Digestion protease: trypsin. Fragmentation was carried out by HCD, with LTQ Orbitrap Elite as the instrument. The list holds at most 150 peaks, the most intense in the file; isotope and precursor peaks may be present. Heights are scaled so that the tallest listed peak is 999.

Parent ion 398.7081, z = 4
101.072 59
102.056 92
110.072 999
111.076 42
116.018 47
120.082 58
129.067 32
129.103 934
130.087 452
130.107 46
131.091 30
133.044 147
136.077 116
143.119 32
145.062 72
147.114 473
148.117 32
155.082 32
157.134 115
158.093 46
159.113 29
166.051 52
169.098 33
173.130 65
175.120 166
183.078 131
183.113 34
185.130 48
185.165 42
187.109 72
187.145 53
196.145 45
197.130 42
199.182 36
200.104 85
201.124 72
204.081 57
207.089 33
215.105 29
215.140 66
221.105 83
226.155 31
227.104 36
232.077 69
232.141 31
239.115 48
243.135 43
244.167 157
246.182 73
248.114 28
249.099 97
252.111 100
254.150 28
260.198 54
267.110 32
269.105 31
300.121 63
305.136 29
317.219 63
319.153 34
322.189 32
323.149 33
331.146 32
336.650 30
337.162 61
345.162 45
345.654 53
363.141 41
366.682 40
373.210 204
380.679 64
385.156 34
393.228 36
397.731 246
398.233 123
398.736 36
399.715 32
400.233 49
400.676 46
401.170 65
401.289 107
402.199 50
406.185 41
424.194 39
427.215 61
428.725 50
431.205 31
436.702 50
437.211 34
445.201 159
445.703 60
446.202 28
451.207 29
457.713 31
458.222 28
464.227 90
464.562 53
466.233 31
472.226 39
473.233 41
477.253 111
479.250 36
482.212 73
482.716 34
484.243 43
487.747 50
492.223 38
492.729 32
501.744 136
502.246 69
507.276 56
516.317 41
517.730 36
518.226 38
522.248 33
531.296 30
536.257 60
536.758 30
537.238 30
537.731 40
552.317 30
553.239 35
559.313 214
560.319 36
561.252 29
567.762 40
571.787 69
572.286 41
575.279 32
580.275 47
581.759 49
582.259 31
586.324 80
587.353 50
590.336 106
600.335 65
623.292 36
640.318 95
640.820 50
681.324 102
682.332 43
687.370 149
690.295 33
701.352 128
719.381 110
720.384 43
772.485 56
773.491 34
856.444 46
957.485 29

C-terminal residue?
Lysine, written K.

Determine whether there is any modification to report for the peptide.
Yes - carbamidomethylation on C11.

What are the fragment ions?
mz,ion
147.114,y1 +K
246.182,y2 +V
317.219,y3 +A
159.113,y3^2
477.253,y4 +C[Carbamidomethyl]
590.336,y5 +I
719.381,y6 +E
856.444,y7 +H
428.725,y7^2
957.485,y8 +T
479.250,y8^2
571.787,y10^2 +NA
640.318,y11^2 +H
427.215,y11^3
185.130,b2 +LA
501.744,b9^2
129.103,y1-H2O
130.087,y1-NH3
157.134,a2
323.149,int HNA
331.146,int C[Carbamidomethyl]AV
337.162,int AQH
345.162,int IC[Carbamidomethyl]A
424.194,int HNAT
451.207,int AQHN
101.072,imm. Q
102.056,imm. E
110.072,imm. H
133.044,imm. C(cam)
111.076,imm. H+i
130.107,y1-H2O+i
131.091,y1-NH3+i
148.117,y1+i
502.246,b9^2+i
572.286,y10^2+i
640.820,y11^2+i
720.384,y6+i

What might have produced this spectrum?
{"LAQHNATHEIC[Carbamidomethyl]AVK": 0.99}

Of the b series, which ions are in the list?
b2 and b9.

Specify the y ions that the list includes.
y1, y2, y3, y4, y5, y6, y7, y8, y10 and y11.

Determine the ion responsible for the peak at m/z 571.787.
mz=571.787; ion=y10^2; description=the last 10 residues (NATHEICAVK), charge 2+

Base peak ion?
mz=110.072; ion=imm. H; description=the immonium ion of histidine